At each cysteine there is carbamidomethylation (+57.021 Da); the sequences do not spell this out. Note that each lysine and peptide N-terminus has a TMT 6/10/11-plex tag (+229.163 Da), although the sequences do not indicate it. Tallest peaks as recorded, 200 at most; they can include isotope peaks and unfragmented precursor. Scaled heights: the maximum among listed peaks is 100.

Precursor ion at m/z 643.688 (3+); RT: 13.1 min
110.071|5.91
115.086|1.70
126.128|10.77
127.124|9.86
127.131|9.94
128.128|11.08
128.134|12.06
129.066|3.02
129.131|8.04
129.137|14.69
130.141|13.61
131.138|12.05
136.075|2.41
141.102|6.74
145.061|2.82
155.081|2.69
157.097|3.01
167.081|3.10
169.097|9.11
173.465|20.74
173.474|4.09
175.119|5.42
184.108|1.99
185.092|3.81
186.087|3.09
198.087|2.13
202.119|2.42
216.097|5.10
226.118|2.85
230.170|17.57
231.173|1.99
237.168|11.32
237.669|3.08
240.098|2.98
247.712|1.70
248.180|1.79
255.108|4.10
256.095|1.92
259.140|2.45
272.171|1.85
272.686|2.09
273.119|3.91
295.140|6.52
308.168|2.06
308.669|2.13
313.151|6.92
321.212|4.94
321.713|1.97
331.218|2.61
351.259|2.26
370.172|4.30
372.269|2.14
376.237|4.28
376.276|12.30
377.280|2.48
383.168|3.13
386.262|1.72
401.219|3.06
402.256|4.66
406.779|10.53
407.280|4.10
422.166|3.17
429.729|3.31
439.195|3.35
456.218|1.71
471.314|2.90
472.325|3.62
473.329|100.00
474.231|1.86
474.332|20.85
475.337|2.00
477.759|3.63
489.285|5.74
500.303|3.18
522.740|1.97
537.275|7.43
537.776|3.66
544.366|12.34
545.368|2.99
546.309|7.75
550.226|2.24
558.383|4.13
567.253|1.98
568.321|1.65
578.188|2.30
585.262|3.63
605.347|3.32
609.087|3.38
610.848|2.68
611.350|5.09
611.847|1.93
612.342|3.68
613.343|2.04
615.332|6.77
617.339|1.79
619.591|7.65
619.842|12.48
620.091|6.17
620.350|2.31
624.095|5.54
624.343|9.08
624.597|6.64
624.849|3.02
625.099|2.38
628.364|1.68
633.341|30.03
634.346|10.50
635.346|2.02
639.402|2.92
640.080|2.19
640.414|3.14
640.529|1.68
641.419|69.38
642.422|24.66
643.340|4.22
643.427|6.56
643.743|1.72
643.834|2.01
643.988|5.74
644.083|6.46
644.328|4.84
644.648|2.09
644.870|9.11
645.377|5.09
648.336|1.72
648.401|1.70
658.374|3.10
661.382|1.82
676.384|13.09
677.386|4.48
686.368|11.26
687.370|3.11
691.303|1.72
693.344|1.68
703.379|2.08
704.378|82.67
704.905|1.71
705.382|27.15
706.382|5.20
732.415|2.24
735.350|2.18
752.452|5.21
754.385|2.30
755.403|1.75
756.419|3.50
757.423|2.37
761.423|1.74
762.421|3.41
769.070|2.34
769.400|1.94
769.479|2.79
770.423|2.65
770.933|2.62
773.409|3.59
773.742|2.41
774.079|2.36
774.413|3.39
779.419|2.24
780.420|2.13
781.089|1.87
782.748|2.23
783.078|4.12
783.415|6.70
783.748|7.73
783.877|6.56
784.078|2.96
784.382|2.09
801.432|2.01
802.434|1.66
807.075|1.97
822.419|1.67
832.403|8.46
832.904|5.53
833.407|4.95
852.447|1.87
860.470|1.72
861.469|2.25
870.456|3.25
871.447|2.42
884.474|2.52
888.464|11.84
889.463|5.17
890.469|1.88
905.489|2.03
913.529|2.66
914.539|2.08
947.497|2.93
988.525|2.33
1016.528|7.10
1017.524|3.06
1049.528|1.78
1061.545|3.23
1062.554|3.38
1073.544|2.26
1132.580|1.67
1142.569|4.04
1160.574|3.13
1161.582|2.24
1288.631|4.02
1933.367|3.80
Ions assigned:
  376.28 y1
  473.33 y2
  237.17 y2++
  544.37 y3
  272.69 y3++
  641.42 y4
  321.21 y4++
  769.48 y5
  913.53 y7
  331.22 b1
  402.26 b2
  489.29 b3
  546.31 b4
  633.34 b5
  704.38 b6
  801.43 b7
  888.46 b8
  1016.53 b9
  1073.54 b10
  1160.57 b11
  1288.63 b12
  752.45 y5-NH3
  755.40 y14-H2O++
  615.33 b5-H2O
  686.37 b6-H2O
  783.42 b7-H2O
  870.46 b8-H2O
  1142.57 b11-H2O
  605.35 a5
  676.38 a6
  860.47 a8
  988.53 a9
  1132.58 a11
  141.10 int(AP-CO)
  145.06 int(SG)
  157.10 int(PS-CO)
  167.08 int(PS-H2O)
  169.10 int(AP)
  185.09 int(PS)
  186.09 int(QG)
  198.09 int(SQ-H2O)
  216.10 int(SQ)
  226.12 int(QP)
  255.11 int(SQG-H2O)
  273.12 int(SQG)
  295.14 int(PSQ-H2O)
  313.15 int(PSQ)
  370.17 int(PSQG)
  585.26 int(PSQGSQ)
  230.17 intact tag
  126.13 reporter
  127.12 reporter
  127.13 reporter
  128.13 reporter
  128.13 reporter
  129.13 reporter
  129.14 reporter
  130.14 reporter
  131.14 reporter
  231.17 intact tag iso1
  237.67 y2++ iso1
  321.71 y4++ iso1
  377.28 y1 iso1
  474.33 y2 iso1
  475.34 y2 iso2
  545.37 y3 iso1
  634.35 b5 iso1
  635.35 b5 iso2
  642.42 y4 iso1
  643.43 y4 iso2
  677.39 a6 iso1
  687.37 b6-H2O iso1
  705.38 b6 iso1
  706.38 b6 iso2
  802.43 b7 iso1
  889.46 b8 iso1
  890.47 b8 iso2
  914.54 y7 iso1
  1017.52 b9 iso1
  1161.58 b11 iso1
Peptide candidates:
1) TASGSAPSQGSQPAPK [secure, 99%]
Modifications: only the fixed ones
Elemental formula: C76[13C]8H139N21[15N]2O28
Intensity explained: 65%
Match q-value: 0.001
From protein: Uncharacterized protein (CTHT_0062390, G0SE46)
Protein positions: 2-17
Species: Chaetomium thermophilum
Measured neutral mass: 1928.042 Da
Stretches of unproven order: none

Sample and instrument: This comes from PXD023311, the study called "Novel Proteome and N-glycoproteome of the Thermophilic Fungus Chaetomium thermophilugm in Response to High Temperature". The biological source of the sample is Thermochaetoides thermophila. Sample conditions: strain: CGMCC 3.17990; material: mycelium; medium: CCM medium; time: 3 days growth; temperature: 30, 50 and 55 °C mixed in one TMT set; fraction: 4. Cleavage enzyme: trypsin. Fragmentation: HCD; instrument: Q Exactive Plus.